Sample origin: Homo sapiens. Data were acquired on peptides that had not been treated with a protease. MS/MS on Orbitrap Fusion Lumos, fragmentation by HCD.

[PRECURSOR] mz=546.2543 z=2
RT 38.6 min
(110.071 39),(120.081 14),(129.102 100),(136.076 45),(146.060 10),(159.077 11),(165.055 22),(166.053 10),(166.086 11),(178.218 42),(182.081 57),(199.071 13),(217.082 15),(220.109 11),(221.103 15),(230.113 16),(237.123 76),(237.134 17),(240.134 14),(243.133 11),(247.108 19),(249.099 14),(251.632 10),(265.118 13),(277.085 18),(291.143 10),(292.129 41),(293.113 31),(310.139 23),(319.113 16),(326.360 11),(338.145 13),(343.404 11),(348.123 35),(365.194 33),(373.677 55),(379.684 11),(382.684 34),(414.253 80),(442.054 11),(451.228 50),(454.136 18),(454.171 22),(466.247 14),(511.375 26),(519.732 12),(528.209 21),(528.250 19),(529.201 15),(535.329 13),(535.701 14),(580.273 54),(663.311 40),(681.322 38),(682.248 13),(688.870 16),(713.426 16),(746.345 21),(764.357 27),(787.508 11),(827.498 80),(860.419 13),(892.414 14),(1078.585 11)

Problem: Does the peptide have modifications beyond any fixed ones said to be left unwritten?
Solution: No, none to report.

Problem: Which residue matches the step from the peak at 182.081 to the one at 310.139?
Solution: Here the gap is 128.058, a match for glutamine (Q) with its residue mass of 128.059.

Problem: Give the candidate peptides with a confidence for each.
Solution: HEALETTQY
Match confidence: 0.99

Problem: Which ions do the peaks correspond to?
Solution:
- 182.081: y(1)
- 580.273: b(5)
- 451.228: b(4)
- 136.076: Y immonium
- 292.129: y(2)-18
- 663.311: b(6)-18
- 110.071: H immonium
- 681.322: b(6)
- 382.684: b(7)-18(2+)
- 293.113: y(2)-17
- 764.357: b(7)-18
- 310.139: y(2)
- 892.414: b(8)-18
- 249.099: b(2)-18
- 338.145: b(3)

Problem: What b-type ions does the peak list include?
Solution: b3, b4, b5 and b6.